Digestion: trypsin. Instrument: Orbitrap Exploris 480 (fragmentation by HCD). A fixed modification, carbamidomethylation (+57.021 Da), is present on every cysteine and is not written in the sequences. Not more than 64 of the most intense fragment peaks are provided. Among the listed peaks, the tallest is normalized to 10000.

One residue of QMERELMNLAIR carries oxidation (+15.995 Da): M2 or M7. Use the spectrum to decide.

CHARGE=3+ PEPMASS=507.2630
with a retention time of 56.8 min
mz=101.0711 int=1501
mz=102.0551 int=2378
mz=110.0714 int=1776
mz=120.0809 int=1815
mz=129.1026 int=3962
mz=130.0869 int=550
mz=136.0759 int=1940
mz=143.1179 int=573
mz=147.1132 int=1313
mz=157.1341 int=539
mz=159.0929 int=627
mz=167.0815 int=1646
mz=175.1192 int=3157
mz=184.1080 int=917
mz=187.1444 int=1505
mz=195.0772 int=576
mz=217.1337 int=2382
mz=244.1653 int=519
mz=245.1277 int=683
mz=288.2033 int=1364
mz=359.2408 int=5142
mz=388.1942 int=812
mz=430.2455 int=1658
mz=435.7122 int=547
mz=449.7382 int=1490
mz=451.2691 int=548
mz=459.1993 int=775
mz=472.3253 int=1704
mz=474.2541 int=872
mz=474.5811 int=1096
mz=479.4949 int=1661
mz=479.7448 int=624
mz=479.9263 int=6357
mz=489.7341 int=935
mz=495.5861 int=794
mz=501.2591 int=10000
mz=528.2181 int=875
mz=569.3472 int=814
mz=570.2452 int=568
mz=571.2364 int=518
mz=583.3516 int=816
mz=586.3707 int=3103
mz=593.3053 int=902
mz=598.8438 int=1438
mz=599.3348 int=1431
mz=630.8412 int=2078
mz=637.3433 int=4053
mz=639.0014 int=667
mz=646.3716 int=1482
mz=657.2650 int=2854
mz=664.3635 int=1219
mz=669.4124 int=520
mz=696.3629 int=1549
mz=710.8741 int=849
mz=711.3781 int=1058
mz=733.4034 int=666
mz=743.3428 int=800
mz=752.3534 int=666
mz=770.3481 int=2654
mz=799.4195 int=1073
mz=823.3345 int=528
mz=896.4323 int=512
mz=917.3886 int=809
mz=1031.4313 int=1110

Modification at M7 explains y10 2+ at 630.8412 and y6 at 733.4034; modification at M2 does not. The modification resides on M7; written in full, QMERELM(+15.99)NLAIR.

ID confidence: 99%
Matched peaks:
a1	101.0711
immonium E	102.0551
y1	175.1192
y2	288.2033
y3	359.2408
b7-NH3 2+	459.1993
y4	472.3253
parent-H2O 3+	501.2591
y5-NH3	569.3472
y5	586.3707
y10-CH4SO 2+	598.8438
y10 2+	630.8412
b5-NH3	657.2650
y11-CH4SO 2+	664.3635
y11 2+	696.3629
y6	733.4034
b6-NH3	770.3481
b7-NH3	917.3886
b8-NH3	1031.4313